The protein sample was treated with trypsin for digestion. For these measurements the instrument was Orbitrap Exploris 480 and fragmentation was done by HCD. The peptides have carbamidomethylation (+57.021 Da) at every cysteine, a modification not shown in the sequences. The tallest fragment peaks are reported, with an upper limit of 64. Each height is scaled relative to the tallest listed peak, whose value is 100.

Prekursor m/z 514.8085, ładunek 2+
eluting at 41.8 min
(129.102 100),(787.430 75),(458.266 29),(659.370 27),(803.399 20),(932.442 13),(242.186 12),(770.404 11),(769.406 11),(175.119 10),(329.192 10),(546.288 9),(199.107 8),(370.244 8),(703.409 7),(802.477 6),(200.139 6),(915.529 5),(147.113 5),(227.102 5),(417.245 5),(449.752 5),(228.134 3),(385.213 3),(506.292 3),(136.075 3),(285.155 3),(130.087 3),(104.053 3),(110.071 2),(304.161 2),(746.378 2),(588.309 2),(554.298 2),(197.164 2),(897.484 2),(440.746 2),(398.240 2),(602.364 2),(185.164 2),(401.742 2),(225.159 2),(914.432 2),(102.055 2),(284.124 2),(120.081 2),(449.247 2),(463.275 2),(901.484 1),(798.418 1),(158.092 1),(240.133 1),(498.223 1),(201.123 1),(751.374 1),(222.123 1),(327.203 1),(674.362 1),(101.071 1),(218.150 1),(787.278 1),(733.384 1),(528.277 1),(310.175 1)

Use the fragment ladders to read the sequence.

A neutral mass of 1027.602 Da follows from the precursor at m/z 514.8085 with charge 2+.

y ladder, starting at 19.018 for water plus a proton, read from the C-terminus:
y1 175.119: +156.101 = R
y2 304.161: +129.042 = E
y3 417.245: +113.084 = L/I
y4 546.288: +129.043 = E
y5 659.370: +113.082 = L/I
y6 787.430: +128.060 = Q
y7 915.529: +128.099 = K
The whole peptide (MH+) lies 113.08 above the last y ion, matching L/I

The b series goes from the N-terminus, and its starting value is a proton (1.007):
b2 242.186: +241.179 = a gap (could be K + L/I, in either order)
b3 370.244: +128.058 = Q

The peptide comes out as IKQLEIER, calculated mass 1027.603 Da. The steps do not tell L from I, so the letters chosen there are not shown by the ladders.

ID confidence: 99%
Ions assigned: Imm-Q (101.071) | Imm-E (102.055) | y1-NH3 (158.092) | y1 (175.119) | b2-NH3 (225.159) | b2 (242.186) | y2 (304.161) | b3 (370.244) | y6-H2O(2+) (385.213) | y3 (417.245) | y7-NH3(2+) (449.752) | y7(2+) (458.266) | precursor-NH3(2+) (506.292) | y4-H2O (528.277) | y4 (546.288) | y5 (659.370) | y6-NH3 (770.404) | y6 (787.430) | y7 (915.529)